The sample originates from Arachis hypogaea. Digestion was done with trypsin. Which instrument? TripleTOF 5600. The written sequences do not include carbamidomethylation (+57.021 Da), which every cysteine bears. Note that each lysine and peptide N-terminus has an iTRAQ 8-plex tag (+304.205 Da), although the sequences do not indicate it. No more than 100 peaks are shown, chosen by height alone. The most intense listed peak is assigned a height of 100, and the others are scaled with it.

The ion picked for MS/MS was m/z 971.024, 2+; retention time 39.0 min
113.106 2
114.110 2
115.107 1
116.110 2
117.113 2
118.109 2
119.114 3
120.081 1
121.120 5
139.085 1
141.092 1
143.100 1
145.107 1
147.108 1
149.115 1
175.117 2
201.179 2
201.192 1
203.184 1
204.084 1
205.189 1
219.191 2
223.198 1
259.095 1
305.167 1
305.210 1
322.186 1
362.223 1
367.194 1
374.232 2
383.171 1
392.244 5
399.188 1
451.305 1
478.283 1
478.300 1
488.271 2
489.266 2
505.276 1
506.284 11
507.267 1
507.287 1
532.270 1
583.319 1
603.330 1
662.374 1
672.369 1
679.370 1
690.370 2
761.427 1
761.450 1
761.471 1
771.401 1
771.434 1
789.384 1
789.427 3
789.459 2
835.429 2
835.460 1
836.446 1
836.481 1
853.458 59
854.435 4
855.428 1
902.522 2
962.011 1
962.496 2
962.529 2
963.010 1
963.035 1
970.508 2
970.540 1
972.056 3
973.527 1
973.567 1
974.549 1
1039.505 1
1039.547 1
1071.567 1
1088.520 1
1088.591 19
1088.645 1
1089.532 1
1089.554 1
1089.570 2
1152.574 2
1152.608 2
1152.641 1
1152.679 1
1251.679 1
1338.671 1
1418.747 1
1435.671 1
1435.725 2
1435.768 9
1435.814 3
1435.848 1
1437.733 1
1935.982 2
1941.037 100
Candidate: SNPSVLADPSLSFFR (99%)
PTMs: only the fixed ones; Elemental formula: C81[13C]7H137N22[15N]O26; Monoisotopic mass: 1940.0310 Da; Intensity explained: 79%; Bonds covered: 10 of 14; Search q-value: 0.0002; Observed mass: 1940.033 Da
Peak assignments: 1941.037: parent; 853.458: y7; 1088.591: b8; 506.284: b2; 1435.768: y13; 121.120: reporter ion; 392.244: b1; 789.427: b5; 119.114: reporter ion; 116.110: reporter ion; 962.496: parent-NH3²⁺; 118.109: reporter ion; 1152.608: y10; 690.370: b4; 175.117: y1; 489.266: b2-NH3; 488.271: b2-H2O; 902.522: b6; 835.429: y7-H2O; 117.113: reporter ion; 113.106: reporter ion; 114.110: reporter ion; 973.567: b7; 115.107: reporter ion; 305.210: intact tag; 478.283: a2; 836.446: y7-NH3; 603.330: b3; 507.287: b2 isotope; 1251.679: y11; 662.374: a4; 1039.505: y9; 672.369: b4-H2O; 962.011: parent-H2O²⁺; 771.434: b5-H2O; 1418.747: y13-NH3; 322.186: y2; 1071.567: b8-NH3